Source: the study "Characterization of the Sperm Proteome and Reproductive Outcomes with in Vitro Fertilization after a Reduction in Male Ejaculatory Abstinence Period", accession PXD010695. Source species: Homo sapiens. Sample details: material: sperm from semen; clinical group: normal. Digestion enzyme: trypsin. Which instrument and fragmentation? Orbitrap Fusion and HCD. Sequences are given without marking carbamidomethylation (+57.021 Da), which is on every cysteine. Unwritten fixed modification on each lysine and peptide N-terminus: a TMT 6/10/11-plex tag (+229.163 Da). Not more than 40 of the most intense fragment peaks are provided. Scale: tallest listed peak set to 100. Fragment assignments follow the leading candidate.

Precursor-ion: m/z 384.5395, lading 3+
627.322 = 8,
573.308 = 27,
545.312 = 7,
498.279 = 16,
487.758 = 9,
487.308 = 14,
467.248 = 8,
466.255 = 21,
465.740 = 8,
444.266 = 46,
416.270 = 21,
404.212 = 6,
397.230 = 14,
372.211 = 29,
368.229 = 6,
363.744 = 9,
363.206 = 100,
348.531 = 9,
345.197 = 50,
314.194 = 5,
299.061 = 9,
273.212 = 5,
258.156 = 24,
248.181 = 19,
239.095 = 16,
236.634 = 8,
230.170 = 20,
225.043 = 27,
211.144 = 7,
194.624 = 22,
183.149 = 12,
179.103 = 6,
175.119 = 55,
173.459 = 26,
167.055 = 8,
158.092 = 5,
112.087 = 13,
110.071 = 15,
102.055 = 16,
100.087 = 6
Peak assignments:
363.206,prec-64^3
175.119,y1
345.197,b1
444.266,b2
372.211,y6-64^2
573.308,b3
416.270,a2
230.170,whole tag
102.055,imm(E)
112.087,imm(R-17)
545.312,a3
404.212,y6^2
158.092,y1-17
314.194,y2-17
Best candidate: DVETM[Oxidation]RR
Confidence in the match: probable, 95%
PTMs: oxidation on M5 | Calculated mass: 1150.5967 Da | Protein: Importin subunit alpha-4 (KPNA3, O00505) | Protein's organism: Homo sapiens | Precursor neutral mass: 1150.597 Da